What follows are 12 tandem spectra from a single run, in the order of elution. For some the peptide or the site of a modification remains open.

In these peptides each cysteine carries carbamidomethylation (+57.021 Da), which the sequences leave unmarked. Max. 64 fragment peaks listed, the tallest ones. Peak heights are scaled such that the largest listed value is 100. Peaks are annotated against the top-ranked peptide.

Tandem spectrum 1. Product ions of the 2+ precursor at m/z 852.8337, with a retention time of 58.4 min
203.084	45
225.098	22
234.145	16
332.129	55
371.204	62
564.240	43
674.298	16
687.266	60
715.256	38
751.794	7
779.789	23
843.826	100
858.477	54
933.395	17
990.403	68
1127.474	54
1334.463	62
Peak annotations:
- y2 +SK, 234.145
- y3 +H, 371.204
- y6 +GMD, 674.298
- y9 +GMA, 933.395
- y10 +G, 990.403
- y11 +H, 1127.474
- y11++, 564.240
- y13++ +MD, 687.266
- y14++ +E, 751.794
- b2 +MA, 203.084
- b3 +E, 332.129
- b6 +MDH, 715.256
- b13, 1334.463
- b15++ +HS, 779.789
- parent-H2O++, 843.826
- internal HS, 225.098
Hits: {"MAEMDHGGMAGMDHSK": "near certain, 99%"}
Mods: none
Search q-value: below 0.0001
Source protein: Copper resistance protein A (copA-II, Q88C03)
Residues whose order the peaks leave open: M1-A2, M4-D5, G8-A10, G11-D13

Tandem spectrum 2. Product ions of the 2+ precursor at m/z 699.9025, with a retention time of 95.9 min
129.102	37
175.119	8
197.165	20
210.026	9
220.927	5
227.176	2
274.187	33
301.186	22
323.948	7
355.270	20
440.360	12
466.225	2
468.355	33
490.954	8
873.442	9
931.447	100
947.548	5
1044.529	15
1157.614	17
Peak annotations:
- y1 +R, 175.119
- y2 +V, 274.187
- y8, 931.447
- y8++, 466.225
- y9 +I, 1044.529
- y10 +I, 1157.614
- b3 +KLI, 355.270
- b4 +I, 468.355
- a4, 440.360
- internal LI, 227.176
Hits: {"KLIIPTTQDDVR": "very likely, 90%"}
Mods: none
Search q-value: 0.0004
Source protein: ATP phosphoribosyltransferase (hisG, Q88P87)
Residues whose order the peaks leave open: K1-L2, P5-D10

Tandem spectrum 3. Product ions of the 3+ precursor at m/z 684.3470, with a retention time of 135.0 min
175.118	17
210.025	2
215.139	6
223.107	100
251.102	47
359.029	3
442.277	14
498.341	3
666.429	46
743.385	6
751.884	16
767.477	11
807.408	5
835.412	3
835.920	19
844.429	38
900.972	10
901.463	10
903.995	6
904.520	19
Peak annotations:
- y1 +R, 175.118
- y4 +PIL, 498.341
- y6 +PA, 666.429
- y7 +T, 767.477
- y13++, 751.884
- y15++ +GQ, 844.429
- y16++ +I, 900.972
- b2 +SY, 251.102
- y14-NH3++, 807.408
- y15-NH3++, 835.920
- a2, 223.107
Hits: {"SYIGQGYYNTHTPAPILR": "very likely, 90%"}
Mods: none
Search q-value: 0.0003
Source protein: Glycine dehydrogenase (decarboxylating) 1 (gcvP1, Q88P65)
Residues whose order the peaks leave open: S1-Y2, G4-Q5, G6-H11, P13-A14, P15-L17

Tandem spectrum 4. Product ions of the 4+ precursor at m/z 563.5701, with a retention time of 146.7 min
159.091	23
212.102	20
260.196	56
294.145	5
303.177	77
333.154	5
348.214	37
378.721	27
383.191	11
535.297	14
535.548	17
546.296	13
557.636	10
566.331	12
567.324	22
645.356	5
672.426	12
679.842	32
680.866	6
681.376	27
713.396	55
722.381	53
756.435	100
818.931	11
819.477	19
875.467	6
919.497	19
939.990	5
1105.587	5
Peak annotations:
- y2 +IK, 260.196
- y6, 672.426
- y13++, 722.381
- y19+++, 713.396
- y19++++, 535.297
- b5, 567.324
- b15++, 818.931
- b15+++, 546.296
- b16++ +L, 875.467
- y19++++ 13C, 535.548
Hits: {"IPNKNIKPFGGHEFGLIEIK": "very likely, 90%"}
Mods: none
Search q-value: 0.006
Source protein: Acylneuraminate cytidylyltransferase (PP_1790, Q88LY6)
Residues whose order the peaks leave open: P2-N5, I6-K7, P8-F14, I17-E18, I19-K20

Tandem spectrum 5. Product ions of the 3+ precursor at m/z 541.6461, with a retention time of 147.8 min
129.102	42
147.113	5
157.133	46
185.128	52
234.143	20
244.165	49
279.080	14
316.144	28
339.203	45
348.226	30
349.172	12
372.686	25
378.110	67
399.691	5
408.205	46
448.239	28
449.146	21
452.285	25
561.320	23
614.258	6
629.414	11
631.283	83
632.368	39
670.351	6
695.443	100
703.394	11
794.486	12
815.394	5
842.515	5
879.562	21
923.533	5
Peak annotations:
- y1 +K, 147.113
- y2 +P, 244.165
- y6, 695.443
- y6++, 348.226
- y8 +AL, 879.562
- b5, 631.283
- b5++, 316.144
- b6++ +I, 372.686
- b7++ +A, 408.205
- y1-H2O, 129.102
- b5-NH3, 614.258
- b7-NH3++, 399.691
- internal IA-CO, 157.133
- internal IA, 185.128
- internal PIQ, 339.203
- internal LPIQ, 452.285
Hits: {"KYSDHIALPIQLPK": "very likely, 90%"}
Mods: none
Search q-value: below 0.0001
Source protein: Chaperone protein HtpG (htpG, Q88FB9)
Residues whose order the peaks leave open: K1-H5, P9-L12

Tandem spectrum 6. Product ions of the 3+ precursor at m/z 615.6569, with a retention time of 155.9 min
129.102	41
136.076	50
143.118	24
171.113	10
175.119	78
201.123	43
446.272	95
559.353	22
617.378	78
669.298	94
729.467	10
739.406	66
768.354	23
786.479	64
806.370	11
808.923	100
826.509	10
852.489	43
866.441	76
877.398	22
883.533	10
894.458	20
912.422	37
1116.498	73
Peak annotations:
- y1 +R, 175.119
- y4 +SIA, 446.272
- y5 +L, 559.353
- y7 +LG, 729.467
- y8 +G, 786.479
- y17++, 808.923
- y18++ +D, 866.441
- b10, 912.422
- b12 +FG, 1116.498
- a2, 201.123
- internal GL-CO, 143.118
- internal GL, 171.113
Hits: {"LDGSRPGDGGFGLGLSIAR": "very likely, 90%"}
Mods: none
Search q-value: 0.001
Source protein: histidine kinase (pfeS-II, Q88MC1)
Residues whose order the peaks leave open: G3-G10, L13-G14, S16-A18

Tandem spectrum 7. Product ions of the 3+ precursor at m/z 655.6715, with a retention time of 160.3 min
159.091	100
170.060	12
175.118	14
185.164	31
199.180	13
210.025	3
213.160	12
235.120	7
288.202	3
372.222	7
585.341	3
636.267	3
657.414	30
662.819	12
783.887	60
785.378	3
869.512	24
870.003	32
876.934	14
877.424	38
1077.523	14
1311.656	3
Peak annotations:
- y1 +R, 175.118
- y5, 636.267
- y8 +GAL, 877.424
- y10 +SL, 1077.523
- y12 +PH, 1311.656
- y15++ +PSA, 783.887
- y16++ +W, 876.934
- b2 +VL, 213.160
- a2, 185.164
- internal PH, 235.120
- immonium W, 159.091
Hits: {"VLWPSAPHSLGALCATER": "very likely, 90%"}
Mods: only the fixed ones
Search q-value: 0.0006
Source protein: Acyl-CoA dehydrogenase (PP_0925, Q88PC5)
Residues whose order the peaks leave open: V1-L2, P4-A6, P7-H8, S9-L10, G11-L13, C14-E17

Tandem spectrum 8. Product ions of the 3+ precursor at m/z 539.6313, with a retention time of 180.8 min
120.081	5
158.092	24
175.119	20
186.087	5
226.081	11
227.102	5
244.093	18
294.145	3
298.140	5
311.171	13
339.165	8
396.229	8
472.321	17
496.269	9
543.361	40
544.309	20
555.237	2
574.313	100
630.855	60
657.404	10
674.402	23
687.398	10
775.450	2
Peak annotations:
- y1 +R, 175.119
- y6++, 396.229
- y8++ +AE, 496.269
- y10++ +GV, 574.313
- y11++ +L, 630.855
- y12++ +I, 687.398
- b2 +EN, 244.093
- y1-NH3, 158.092
- b2-H2O, 226.081
- b3-H2O, 339.165
- immonium F, 120.081
Hits: {"ENILGVAEVRDVFR": "very likely, 90%"}
Mods: none
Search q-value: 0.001
Source protein: Translation initiation factor IF-2 (infB, Q88DV7)
Residues whose order the peaks leave open: E1-N2, G5-V6, A7-E8, V9-F13

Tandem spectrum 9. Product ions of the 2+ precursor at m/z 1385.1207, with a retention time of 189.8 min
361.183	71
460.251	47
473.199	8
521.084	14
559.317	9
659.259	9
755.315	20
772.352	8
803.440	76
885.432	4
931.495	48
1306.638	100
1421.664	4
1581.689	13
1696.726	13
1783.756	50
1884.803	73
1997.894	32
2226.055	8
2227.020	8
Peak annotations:
- y3 +GER, 361.183
- y4 +V, 460.251
- y5 +V, 559.317
- y7 +PF, 803.440
- y8 +Q, 931.495
- y11 +PYD, 1306.638
- y12 +D, 1421.664
- y13 +C, 1581.689
- y14 +D, 1696.726
- y15 +S, 1783.756
- y16 +T, 1884.803
- y17 +L, 1997.894
- b5, 473.199
- b7 +AD, 659.259
- b8 +L, 772.352
- b9 +L, 885.432
- b8-NH3, 755.315
Hits: {"TDANAADLLTSDCDPYDQPFVVGER": "near certain, 99%"}
Mods: only the fixed ones
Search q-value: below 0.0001
Source protein: Isocitrate lyase (aceA, Q88FI0)
Residues whose order the peaks leave open: T1-A5, A6-D7, P15-D17, P19-F20, G23-R25

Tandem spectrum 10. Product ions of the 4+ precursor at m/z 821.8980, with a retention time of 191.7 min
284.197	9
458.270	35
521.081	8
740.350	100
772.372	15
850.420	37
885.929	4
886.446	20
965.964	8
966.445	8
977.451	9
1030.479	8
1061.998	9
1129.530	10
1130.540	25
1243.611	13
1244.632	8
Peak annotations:
- y4, 458.270
- y10, 1130.540
- y14++, 772.372
- y16++ +GV, 850.420
- y17++ +A, 885.929
- y18++ +C, 965.964
- y19++ +E, 1030.479
Hits: {"MPIPGPLFATAEECAGVDQVAGSQERDPSVR": "toss-up, 60%"}

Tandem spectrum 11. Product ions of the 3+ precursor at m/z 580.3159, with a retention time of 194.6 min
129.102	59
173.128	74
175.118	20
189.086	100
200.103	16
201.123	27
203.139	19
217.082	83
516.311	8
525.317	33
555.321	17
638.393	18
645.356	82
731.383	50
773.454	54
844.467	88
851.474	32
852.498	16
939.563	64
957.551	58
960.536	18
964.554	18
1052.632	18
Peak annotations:
- y5, 525.317
- y6 +L, 638.393
- y9 +STL, 939.563
- y10 +I, 1052.632
- b2 +SE, 217.082
- y1-H2O, 129.102
- a2, 189.086
Hits: {"SEEAAAQISTLLGLAHK": "very likely, 90%"}
Mods: none
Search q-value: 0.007
Source protein: Uncharacterized protein (PP_5401, Q88BY6)
Residues whose order the peaks leave open: S1-E2, E3-Q7, S9-L11, G13-K17
Likely interfering peptide: GLRDLPQALKEVLER, charge 3, m/z 579.67; its peaks: y1 175.118, y4 516.311, b5 555.321, y5 645.356, y6 773.454, b8 851.474, b9 964.554

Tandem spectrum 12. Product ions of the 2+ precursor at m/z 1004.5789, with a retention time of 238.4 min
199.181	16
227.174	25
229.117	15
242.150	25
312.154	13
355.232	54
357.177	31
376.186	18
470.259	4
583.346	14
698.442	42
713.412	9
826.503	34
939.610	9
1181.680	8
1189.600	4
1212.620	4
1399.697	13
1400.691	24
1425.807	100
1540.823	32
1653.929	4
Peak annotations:
- y6, 698.442
- y8 +GA, 826.503
- y11 +NQL, 1181.680
- y13 +PF, 1425.807
- y13++, 713.412
- y14 +D, 1540.823
- y15 +L, 1653.929
- b2 +IL, 227.174
- b3 +Q, 355.232
- b5 +LD, 583.346
- a2, 199.181
- internal LD, 229.117
- internal LQ, 242.150
- internal QLD, 357.177
- internal LQLD, 470.259
Hits: {"ILQLDPFNQLGAPIELVK": "very likely, 90%"}
Mods: none
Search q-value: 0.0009
Source protein: Type I restriction enzyme EcoAI R protein (hsdR, Q88DS9)
Residues whose order the peaks leave open: P6-F7, N8-L10, G11-A12, P13-K18

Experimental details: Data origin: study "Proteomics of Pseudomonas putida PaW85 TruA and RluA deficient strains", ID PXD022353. Derived from Pseudomonas putida KT2440. Sample details: strain: PaW85 (KT2440 isogenic); material: whole cells; genotype: rluA deletion; medium: M9 glucose + casamino acids; time: mid-log phase. Protein digestion was performed with trypsin. Mass spectrometer: LTQ Orbitrap XL.